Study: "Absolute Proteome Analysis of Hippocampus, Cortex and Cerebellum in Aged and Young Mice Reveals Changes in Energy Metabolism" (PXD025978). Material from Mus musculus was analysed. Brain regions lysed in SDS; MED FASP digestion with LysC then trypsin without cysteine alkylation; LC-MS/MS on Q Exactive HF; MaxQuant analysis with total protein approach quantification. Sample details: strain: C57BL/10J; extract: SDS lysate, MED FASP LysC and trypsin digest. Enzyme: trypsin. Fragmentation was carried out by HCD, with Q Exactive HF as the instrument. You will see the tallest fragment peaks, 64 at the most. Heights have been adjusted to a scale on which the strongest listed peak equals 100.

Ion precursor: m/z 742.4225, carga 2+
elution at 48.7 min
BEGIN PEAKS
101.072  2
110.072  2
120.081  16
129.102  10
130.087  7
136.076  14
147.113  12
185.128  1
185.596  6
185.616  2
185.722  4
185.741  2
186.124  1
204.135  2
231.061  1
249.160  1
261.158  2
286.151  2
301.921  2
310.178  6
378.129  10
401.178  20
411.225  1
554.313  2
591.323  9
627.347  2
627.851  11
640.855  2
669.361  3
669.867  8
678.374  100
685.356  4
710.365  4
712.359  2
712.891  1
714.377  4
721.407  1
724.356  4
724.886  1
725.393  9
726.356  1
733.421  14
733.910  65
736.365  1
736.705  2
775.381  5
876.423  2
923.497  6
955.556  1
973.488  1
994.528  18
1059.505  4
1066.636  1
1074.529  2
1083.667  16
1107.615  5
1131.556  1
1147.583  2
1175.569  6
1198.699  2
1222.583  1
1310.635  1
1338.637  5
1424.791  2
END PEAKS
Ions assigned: 147.11 [y(1)] | 204.14 [y(2)] | 1083.67 [y(10)] | 1198.70 [y(11)] | 286.15 [b(2)] | 401.18 [b(3)] | 627.35 [b(5)] | 591.32 [b(10)++] | 640.86 [b(11)++] | 669.36 [b(12)++] | 129.10 [y(1)-H2O] | 130.09 [y(1)-NH3] | 186.12 [y(2)-H2O] | 1066.64 [y(10)-NH3] | 724.36 [b(6)-NH3] | 733.42 [parent-H2O++] | 733.91 [parent-NH3++]
Candidate: REDLLNNVARVGK
Confidence: secure
PTMs: none | Chemical formula: C62H110N22O20 | Precursor mass error: +2.5 ppm | Share of listed intensity explained: 37% | Cleavages seen: 6 of 12 | Protein match: 4-aminobutyrate aminotransferase, mitochondrial (Abat, P61922) | Taxon: Mus musculus | Precursor neutral mass: 1482.830 Da | Order taken from the database: R1-E2, N6-R10